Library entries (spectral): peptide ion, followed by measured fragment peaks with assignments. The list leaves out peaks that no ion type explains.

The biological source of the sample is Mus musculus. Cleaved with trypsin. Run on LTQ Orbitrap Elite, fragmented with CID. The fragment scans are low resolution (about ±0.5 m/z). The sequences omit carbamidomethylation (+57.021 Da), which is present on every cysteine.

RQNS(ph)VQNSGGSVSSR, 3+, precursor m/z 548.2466
349.2 <5> [y3];
350.2 <1> [y3 M+1];
405.3 <2> [b7-H3PO4++];
448.4 <8> [y4];
468.3 <2> [b4-H3PO4];
497.9 <9> [b8++];
505.8 <4> [b10-H3PO4++];
515.2 <100> [prec-H3PO4+++];
535.5 <4> [y5];
538.4 <10> [a4];
539.4 <18> [y11++];
649.1 <8> [y7];
650.3 <2> [y7 M+1]
Confidence: 0.99

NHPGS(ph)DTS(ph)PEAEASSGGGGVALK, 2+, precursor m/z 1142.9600
590.3 <2> [b6-H3PO4];
658.3 <2> [y8];
745.4 <2> [y9];
746.5 <1> [y9 M+1];
832.5 <3> [y10];
833.4 <2> [y10 M+1];
858.3 <4> [b8-H3PO4];
859.3 <1> [b8-H3PO4 M+1];
903.5 <5> [y11];
904.5 <3> [y11 M+1];
955.5 <2> [b9-H3PO4];
956.4 <1> [b9-H3PO4 M+1];
1021.0 <4> [b22-H3PO4++];
1032.5 <4> [y12];
1033.6 <3> [y12 M+1];
1036.3 <11> [b9-NH3];
1037.0 <9> [y22-H3PO4++];
1094.2 <100> [prec-H3PO4++];
1155.4 <1> [b11-H3PO4];
1182.3 <2> [b10];
1329.6 <12> [y15];
1330.6 <7> [y15 M+1];
1382.3 <3> [b12];
1496.5 <2> [y16];
1497.6 <1> [y16 M+1];
1597.7 <4> [y17];
1598.7 <2> [y17 M+1];
1838.7 <1> [y20-H3PO4]
Confidence: 0.85
Lower-ranked matches: NHPGSDT(ph)S(ph)PEAEASSGGGGVALK | 0.10; NHPGS(ph)DT(ph)SPEAEASSGGGGVALK | 0.05

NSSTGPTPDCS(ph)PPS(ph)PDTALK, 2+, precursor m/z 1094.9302
628.2 <17> [b7-NH3];
644.5 <22> [y6];
811.5 <12> [y7];
829.4 <18> [a9];
857.4 <23> [b9];
900.5 <32> [y16++];
907.5 <20> [y9-H3PO4];
951.2 <45> [y17++];
1005.4 <50> [y9];
1029.1 <37> [y19-H2O++];
1038.0 <94> [y19++];
1045.8 <100> [prec-H3PO4++];
1315.4 <14> [y11-NH3];
1332.5 <16> [y11];
1446.6 <12> [y13-H3PO4];
1447.6 <33> [y12 or b14-H3PO4];
1544.5 <46> [y13 or b15-H3PO4];
1545.6 <52> [b14]
Confidence: 0.95